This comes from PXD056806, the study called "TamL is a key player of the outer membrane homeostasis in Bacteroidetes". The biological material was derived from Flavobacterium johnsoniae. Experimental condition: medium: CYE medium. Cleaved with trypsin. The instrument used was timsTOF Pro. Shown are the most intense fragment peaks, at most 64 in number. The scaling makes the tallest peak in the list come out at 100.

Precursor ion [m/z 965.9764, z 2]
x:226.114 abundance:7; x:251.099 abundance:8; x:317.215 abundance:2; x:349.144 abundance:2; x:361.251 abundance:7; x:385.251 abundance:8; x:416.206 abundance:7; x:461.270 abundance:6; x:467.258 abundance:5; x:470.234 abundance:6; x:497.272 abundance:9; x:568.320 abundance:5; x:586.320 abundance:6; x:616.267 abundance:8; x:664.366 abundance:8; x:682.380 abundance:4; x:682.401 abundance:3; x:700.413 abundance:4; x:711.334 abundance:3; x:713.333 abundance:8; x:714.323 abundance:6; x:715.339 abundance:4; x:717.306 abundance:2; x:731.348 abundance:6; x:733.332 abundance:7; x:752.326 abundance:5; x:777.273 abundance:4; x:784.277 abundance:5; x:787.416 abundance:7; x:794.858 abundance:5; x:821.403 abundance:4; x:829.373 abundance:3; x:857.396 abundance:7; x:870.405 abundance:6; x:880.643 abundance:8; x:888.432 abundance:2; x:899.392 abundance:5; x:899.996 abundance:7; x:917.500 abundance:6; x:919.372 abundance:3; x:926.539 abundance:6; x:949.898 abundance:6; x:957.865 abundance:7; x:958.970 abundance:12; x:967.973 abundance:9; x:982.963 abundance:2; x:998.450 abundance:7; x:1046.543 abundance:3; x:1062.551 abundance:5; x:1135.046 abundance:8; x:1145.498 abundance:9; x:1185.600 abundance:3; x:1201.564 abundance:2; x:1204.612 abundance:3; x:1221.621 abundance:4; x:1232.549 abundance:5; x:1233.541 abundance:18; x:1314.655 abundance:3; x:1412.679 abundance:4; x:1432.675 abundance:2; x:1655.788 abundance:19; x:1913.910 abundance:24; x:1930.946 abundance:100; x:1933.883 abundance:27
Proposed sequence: ITGLNSLSFESAYNEASK (good)
Modifications: none
Mass error: +3.2 ppm
Intensity explained: 33%
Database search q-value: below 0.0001
Order not shown by the fragments: I1-L4, S11-A12, Y13-K18
Fragment matches:
- 385.251: b4
- 416.206: y4-H2O
- 568.320: b6-H2O
- 586.320: b6
- 682.380: b7-NH3
- 711.334: y6
- 821.403: y15-H2O(2+)
- 998.450: y9
- 1062.551: b10
- 1145.498: y10
- 1232.549: y11
- 1432.675: y13
- 1930.946: p